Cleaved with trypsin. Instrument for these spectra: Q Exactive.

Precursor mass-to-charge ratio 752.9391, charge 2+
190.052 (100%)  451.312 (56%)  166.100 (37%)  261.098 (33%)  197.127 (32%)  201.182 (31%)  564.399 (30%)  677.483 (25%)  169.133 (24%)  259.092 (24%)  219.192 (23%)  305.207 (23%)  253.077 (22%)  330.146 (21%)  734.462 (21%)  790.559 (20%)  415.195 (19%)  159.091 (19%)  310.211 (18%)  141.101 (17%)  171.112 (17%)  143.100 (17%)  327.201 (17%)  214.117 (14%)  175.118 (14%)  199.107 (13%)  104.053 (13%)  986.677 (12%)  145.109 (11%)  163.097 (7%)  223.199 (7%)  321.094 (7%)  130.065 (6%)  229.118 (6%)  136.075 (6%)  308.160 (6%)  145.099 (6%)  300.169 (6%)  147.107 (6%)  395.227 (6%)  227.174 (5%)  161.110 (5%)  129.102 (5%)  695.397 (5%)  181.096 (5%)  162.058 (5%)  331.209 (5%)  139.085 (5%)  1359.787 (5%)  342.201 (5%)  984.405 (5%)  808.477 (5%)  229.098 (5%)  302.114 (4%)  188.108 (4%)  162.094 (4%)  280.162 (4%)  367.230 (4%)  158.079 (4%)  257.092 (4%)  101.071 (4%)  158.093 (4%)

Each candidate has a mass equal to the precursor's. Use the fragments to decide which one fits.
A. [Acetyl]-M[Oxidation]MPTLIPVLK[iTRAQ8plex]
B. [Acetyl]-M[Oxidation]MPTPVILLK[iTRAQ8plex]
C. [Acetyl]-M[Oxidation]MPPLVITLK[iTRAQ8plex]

Best fit: B
The number of matched b and y ions is 5 for A, 7 for B and 4 for C.

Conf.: 95%
Labelled peaks: 190.052 [b1] | 451.312 [y1] | 564.399 [y2] | 677.483 [y3] | 330.146 [internal-MPT] | 790.559 [y4] | 310.211 [internal-PVI] | 104.053 [imm(M)] | 986.677 [y6] | 321.094 [b2] | 395.227 [internal-PTPV] | 162.058 [a1] | 257.092 [b2-CH4SO]